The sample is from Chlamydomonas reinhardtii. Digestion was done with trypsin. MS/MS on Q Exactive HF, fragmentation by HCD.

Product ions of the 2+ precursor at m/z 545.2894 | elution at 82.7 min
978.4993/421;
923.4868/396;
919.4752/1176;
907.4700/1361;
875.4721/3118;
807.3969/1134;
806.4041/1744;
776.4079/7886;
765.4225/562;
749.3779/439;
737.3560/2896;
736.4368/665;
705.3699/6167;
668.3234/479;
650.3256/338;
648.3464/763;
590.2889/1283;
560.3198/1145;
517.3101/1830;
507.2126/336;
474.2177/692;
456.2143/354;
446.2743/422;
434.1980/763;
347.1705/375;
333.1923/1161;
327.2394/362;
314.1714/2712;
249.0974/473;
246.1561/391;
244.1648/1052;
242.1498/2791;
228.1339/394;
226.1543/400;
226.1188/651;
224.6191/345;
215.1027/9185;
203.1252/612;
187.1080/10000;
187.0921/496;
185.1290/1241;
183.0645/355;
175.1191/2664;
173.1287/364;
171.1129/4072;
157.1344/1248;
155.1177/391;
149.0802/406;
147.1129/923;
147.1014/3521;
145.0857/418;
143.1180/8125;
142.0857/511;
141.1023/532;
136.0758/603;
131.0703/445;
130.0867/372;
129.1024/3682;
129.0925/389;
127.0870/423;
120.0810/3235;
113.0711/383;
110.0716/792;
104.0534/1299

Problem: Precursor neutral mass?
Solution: It is 1088.564 Da, since (m/z − 1.00728) × 2 gives that value.

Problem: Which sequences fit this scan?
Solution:
1. DVVAGMSALAR (98%)

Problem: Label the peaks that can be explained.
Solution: 104.05 = immonium M; 143.12 = int(VA-28); 157.13 = int(AL-28); 171.11 = int(VA); 175.12 = y1; 185.13 = int(AL); 187.11 = a2; 215.10 = b2; 228.13 = int(VAG); 246.16 = y2; 314.17 = b3; 517.31 = y5; 648.35 = y6; 705.37 = y7; 776.41 = y8; 875.47 = y9